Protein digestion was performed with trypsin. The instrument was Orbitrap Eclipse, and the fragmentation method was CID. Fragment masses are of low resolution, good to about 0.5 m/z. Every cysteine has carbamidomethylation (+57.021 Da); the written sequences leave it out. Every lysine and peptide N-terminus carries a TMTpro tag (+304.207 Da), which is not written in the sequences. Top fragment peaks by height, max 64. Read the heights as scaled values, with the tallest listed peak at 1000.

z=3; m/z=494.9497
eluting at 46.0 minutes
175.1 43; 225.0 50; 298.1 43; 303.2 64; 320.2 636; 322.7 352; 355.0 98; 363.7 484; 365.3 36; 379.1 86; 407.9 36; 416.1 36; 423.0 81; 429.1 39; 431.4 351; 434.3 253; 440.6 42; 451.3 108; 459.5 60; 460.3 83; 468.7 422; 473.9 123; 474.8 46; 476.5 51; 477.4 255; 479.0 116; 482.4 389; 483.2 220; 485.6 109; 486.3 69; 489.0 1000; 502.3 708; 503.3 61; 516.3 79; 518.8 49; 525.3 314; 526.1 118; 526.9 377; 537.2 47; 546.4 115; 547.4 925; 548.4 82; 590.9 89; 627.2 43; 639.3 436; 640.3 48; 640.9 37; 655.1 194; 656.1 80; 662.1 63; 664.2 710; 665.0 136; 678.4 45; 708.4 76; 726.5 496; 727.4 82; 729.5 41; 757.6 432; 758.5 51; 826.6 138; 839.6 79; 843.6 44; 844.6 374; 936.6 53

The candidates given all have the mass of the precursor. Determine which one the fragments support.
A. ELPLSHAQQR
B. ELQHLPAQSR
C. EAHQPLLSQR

The answer is A, ELPLSHAQQR.

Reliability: secure, 99%
Fragment ions: y1 (175.1) | y2 (303.2) | y5^2 (320.2) | y6-18^2 (355.0) | y6^2 (363.7) | b5^2 (423.0) | y3 (431.4) | b1 (434.3) | y8^2 (468.7) | b6-18^2 (482.4) | p-18^3 (489.0) | y4 (502.3) | y4 13C (503.3) | y9^2 (525.3) | b7^2 (526.9) | b2 (547.4) | b2 13C (548.4) | b8^2 (590.9) | y5 (639.3) | y5 13C (640.3) | b9^2 (655.1) | y6-18 (708.4) | y6 (726.5) | y6 13C (727.4) | a4 (729.5) | b4 (757.6) | b4 13C (758.5) | b5-18 (826.6) | y7 (839.6) | b5 (844.6) | y8 (936.6)